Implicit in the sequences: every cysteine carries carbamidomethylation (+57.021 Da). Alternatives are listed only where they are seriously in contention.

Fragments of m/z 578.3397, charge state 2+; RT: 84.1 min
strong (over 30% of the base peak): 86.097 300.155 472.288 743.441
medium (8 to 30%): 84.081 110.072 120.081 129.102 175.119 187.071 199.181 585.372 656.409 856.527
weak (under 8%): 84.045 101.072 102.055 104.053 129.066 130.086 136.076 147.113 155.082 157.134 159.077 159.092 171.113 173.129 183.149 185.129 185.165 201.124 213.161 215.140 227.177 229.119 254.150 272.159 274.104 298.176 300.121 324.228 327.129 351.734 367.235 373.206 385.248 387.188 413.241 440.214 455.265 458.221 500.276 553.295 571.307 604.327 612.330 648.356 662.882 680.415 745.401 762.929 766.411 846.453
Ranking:
* ADLISAIPSLR - 99%
Mods: none | Formula: C51H90N14O16 | Bond coverage: 7 of 10 | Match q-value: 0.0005 | Neutral mass: 1154.665 Da
Fragment ions:
ion	m/z
imm(L/I)	86.10
int(AI-CO)	157.13
a2	159.08
int(IS-CO)	173.13
y1	175.12
int(AI)	185.13
b2	187.07
int(LI-CO)	199.18
int(IS)	201.12
int(LI)	227.18
int(DL)	229.12
a3	272.16
int(IPS)	298.18
b3	300.16
a4	385.25
b4	413.24
y4-NH3	455.27
y4	472.29
b5	500.28
b6-H2O	553.30
b6	571.31
y5	585.37
y6	656.41
y7	743.44
y8	856.53

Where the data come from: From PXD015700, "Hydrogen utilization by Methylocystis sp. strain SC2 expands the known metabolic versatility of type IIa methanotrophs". Organism(s): Methylocystis hydrogenophila. Conditions of this sample: strain: SC2; material: cells. Peptides were generated by digestion with trypsin. Note that the instrument was Q Exactive.